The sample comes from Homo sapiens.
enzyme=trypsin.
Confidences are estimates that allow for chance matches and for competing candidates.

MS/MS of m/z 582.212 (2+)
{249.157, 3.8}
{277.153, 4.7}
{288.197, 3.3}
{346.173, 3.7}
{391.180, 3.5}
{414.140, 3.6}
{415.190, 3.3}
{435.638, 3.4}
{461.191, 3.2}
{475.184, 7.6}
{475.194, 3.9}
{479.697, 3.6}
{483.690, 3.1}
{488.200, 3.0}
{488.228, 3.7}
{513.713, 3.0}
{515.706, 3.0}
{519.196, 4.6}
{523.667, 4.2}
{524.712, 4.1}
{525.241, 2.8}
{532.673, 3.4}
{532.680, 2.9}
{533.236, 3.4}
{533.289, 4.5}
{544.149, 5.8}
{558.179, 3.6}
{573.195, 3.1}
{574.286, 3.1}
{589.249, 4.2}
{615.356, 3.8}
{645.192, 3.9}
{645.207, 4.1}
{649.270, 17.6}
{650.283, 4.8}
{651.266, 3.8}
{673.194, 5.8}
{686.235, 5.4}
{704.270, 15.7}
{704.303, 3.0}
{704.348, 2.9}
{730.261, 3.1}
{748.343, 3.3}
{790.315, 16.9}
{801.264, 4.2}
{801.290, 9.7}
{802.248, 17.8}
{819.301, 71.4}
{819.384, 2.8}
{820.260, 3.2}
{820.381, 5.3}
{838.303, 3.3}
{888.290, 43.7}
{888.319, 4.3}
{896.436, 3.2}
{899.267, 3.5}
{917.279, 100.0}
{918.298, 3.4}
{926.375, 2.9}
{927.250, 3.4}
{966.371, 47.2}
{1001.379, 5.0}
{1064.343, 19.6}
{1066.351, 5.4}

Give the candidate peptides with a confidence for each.
VFDDES[+79.9663]DEK
Conf.: very strong

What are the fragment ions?
y7 (917.28); y7-H3PO4 (819.30); y8-H3PO4 (966.37); y8 (1064.34); y6 (802.25); y6-H3PO4 (704.27); y5-H3PO4 (589.25); y8-H2O^2 (523.67); y4 (558.18); y7-H2O (899.27); y3 (391.18); y8^2 (532.67); y8-H3PO4^2 (483.69)

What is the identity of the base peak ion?
Identity of m/z 917.279: y7 - the last 7 residues (DDESDEK), charge 1+.

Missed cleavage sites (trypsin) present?
Missed sites: 0.

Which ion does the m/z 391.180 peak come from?
The peak at m/z 391.180 is y3: the last 3 residues (DEK), charge 1+.

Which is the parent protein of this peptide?
17S U2 SnRNP complex component HTATSF1 (HTATSF1, O43719), residues 637 to 645.